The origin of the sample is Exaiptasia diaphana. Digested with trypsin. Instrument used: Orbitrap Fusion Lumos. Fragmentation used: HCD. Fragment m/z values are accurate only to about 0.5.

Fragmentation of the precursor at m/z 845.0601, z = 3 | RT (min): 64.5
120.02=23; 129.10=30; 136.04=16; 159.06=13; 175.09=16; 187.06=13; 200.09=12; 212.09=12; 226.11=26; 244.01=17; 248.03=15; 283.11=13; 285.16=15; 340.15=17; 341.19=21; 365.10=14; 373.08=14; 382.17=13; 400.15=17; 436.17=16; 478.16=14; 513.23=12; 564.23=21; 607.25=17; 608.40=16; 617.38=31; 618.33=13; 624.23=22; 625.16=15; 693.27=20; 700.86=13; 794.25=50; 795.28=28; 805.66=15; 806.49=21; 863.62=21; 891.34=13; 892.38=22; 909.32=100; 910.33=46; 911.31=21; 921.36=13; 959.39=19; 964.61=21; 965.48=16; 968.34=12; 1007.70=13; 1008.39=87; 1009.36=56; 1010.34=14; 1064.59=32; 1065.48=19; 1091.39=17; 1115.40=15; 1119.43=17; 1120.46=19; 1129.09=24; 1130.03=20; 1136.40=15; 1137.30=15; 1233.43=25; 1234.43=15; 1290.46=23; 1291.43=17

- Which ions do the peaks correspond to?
  imm. F = 120.02, y1 = 175.09, b3 = 285.16, b4-NH3 = 365.10, b4 = 382.17, y3 = 436.17, b5-NH3 = 478.16, y4 = 564.23, b6-NH3 = 607.25, y10^2 = 617.38, b6 = 624.23, y5 = 693.27, y12-H2O^2 = 700.86, y6 = 794.25, y6 13C = 795.28, y7-H2O = 891.34, y7 = 909.32, y7 13C = 910.33, b17^2 = 921.36, b9-H2O = 968.34, y8 = 1008.39, y8 13C = 1009.36, b10 = 1115.40, y9-NH3 = 1119.43, y9 = 1136.40, y10 = 1233.43, y10 13C = 1234.43, y11 = 1290.46, y11 13C = 1291.43

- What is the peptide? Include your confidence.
  LGNPLETC(cam)TEQGPQVDTEQFNR
P(correct): 99%